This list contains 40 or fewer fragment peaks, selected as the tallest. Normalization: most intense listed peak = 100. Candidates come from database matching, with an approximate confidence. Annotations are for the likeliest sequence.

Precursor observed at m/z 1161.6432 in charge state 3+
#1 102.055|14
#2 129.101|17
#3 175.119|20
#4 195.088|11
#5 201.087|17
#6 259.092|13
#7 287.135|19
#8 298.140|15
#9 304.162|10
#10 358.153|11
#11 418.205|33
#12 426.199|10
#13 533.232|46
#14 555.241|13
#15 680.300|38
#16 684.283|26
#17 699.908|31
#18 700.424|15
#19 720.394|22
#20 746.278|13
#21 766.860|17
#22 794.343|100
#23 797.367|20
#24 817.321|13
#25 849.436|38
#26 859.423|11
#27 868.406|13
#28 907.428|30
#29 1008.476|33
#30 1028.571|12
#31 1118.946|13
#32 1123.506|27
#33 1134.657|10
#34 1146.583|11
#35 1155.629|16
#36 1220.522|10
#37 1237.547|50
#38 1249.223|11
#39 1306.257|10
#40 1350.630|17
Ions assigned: 699.908 (y12^2), 1028.571 (y18^2), 1134.657 (y20^2), 1249.223 (y22^2), 287.135 (b3), 129.101 (y1-H2O), 1155.629 (precursor-H2O^3), 102.055 (immonium E)
Matches:
1. TGQLTDEQLTKIVQVITTDGILIEGDLRREK (low)

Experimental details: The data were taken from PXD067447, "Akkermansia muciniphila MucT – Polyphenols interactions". The sample was taken from Akkermansia muciniphila ATCC BAA-835. The sample: strain: MucT (ATCC BAA-835); material: cells; medium: basal medium; treatment: vehicle control; time: 12 h. Protease used: trypsin. For these measurements the instrument was Orbitrap Exploris 480 and fragmentation was done by HCD.